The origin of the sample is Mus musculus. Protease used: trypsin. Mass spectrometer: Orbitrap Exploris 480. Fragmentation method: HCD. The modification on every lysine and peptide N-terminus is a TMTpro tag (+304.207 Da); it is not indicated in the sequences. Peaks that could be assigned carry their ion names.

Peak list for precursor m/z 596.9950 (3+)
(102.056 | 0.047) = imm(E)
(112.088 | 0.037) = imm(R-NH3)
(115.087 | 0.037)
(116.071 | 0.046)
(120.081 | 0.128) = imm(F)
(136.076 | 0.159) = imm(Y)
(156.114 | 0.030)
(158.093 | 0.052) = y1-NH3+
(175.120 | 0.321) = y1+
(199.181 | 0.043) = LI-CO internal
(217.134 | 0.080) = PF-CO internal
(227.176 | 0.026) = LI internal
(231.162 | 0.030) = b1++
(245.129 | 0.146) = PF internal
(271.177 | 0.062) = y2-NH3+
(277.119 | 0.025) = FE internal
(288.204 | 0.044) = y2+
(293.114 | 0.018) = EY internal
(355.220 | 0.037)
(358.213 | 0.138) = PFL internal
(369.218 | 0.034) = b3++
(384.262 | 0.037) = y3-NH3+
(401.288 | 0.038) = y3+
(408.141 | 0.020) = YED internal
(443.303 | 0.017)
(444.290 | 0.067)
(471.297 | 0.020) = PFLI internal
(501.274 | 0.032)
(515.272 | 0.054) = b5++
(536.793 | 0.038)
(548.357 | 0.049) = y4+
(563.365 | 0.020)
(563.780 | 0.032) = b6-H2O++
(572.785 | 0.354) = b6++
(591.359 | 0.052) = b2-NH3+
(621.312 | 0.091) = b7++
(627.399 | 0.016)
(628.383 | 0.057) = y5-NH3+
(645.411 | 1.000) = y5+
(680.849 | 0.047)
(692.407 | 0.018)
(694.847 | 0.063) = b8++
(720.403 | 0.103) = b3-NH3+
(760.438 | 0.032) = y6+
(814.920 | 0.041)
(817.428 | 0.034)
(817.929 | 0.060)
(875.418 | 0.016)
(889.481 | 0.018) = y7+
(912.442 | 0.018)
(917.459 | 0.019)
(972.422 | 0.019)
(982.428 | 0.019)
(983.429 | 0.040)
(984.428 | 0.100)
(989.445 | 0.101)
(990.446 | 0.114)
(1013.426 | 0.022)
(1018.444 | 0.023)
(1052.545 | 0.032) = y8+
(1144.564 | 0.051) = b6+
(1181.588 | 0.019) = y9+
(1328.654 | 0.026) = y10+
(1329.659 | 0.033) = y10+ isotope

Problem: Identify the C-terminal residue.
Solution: Arginine, symbol R.

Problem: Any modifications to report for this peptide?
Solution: Negative.

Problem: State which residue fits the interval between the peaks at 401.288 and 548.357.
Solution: A gap of 147.069 fits phenylalanine (F), residue mass 147.068.

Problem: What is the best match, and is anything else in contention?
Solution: RFEYEDPFLIR
Confidence: almost certain

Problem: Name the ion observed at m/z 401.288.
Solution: m/z: 401.288 | Ion: y3+ | Description: the last 3 residues (LIR), charge 1+

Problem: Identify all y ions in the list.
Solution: y1, y2, y3, y4, y5, y6, y7, y8, y9 and y10.

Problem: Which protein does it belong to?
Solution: Cytochrome P450 2D9 (Cyp2d9, P11714), residues 197 to 207 (other genes whose proteins hold it: 1).

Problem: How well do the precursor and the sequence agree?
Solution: The m/z calculates to 596.9916, so the error is +5.6 ppm.